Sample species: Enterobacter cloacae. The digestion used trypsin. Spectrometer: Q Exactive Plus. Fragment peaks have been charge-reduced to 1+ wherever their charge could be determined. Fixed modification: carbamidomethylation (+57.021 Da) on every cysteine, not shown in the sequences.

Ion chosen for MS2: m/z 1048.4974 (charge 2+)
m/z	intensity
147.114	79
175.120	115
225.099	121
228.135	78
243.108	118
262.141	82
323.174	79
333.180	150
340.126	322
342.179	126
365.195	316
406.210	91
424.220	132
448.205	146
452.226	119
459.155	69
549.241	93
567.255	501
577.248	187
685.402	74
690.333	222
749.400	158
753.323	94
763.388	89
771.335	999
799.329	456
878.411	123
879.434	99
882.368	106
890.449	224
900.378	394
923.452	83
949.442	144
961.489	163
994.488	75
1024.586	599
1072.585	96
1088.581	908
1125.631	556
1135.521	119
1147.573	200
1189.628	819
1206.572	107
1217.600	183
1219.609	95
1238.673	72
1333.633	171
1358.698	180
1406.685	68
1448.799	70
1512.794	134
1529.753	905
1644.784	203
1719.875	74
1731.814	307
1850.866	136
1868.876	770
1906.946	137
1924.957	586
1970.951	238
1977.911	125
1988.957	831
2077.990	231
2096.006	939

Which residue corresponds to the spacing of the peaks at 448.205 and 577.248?
For a gap of 129.043, the match is glutamate (E), with residue mass 129.043.

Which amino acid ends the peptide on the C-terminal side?
Lysine, K.

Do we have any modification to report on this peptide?
None to report.

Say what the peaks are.
2096.01 precursor, 1529.75 y14, 1868.88 y17, 567.26 b5, 340.13 HSD internal, 365.20 b3, 1731.81 y16, 890.45 y8, 690.33 y6, 1644.78 y15, 1147.57 y10, 577.25 y5, 1333.63 y12, 961.49 y9, 333.18 y3, 448.21 y4, 949.44 b9, 1850.87 y17-H2O, 878.41 b8, 452.23 b4, 1135.52 b10, 549.24 b5-H2O, 262.14 y2, 147.11 y1, 228.14 b2, 1406.69 b13

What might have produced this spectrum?
  VQHSDPVDAWASIIEDADK | 99%

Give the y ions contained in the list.
y1, y2, y3, y4, y5, y6, y8, y9, y10, y12, y14, y15, y16 and y17.

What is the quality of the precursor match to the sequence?
m/z calculated: 1048.5002. Resulting error: -2.7 ppm.

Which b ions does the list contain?
b2, b3, b4, b5, b8, b9, b10 and b13.

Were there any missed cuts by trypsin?
Missed cleavages: none.